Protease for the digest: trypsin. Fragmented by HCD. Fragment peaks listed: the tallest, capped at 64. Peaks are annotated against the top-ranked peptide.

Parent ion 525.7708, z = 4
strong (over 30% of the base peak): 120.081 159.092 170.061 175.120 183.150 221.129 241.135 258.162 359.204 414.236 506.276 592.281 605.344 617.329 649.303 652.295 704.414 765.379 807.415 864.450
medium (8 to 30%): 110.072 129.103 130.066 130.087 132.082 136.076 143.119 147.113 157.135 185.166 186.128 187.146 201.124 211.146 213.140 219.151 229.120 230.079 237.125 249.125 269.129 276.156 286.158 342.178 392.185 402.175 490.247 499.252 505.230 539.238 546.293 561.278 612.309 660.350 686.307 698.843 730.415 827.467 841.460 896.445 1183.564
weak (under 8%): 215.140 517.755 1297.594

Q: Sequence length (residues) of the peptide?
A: Residues: 18.

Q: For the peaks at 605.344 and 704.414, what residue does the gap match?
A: The residue matching the gap of 99.070 is valine (V), residue mass 99.068.

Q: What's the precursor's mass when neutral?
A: From (m/z − 1.00728) × 4 we get 2099.054 Da.

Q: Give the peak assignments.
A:
  175.120 y_1+
  359.204 y_3+
  506.276 y_4+
  605.344 y_5+
  704.414 y_6+
  402.175 b_3+
  539.238 b_4+
  686.307 b_5+
  392.185 b_6++
  896.445 b_7+
  499.252 b_8++
  1183.564 b_10+
  592.281 b_10++
  1297.594 b_11+
  649.303 b_11++
  698.843 b_12++
  342.178 y_3-NH3+
  490.247 b_8-H2O++
  237.125 a_2+
  110.072 H immonium
  120.081 F immonium
  136.076 Y immonium

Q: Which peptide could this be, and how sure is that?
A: TYHHFPLTADNVVVFPSR
Estimated confidence: near certain, 99%

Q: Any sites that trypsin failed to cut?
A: None.

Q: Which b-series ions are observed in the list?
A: b3, b4, b5, b6, b7, b8, b10, b11 and b12.

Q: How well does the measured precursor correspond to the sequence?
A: The calculated m/z is 525.7720, so the error is -2.3 ppm.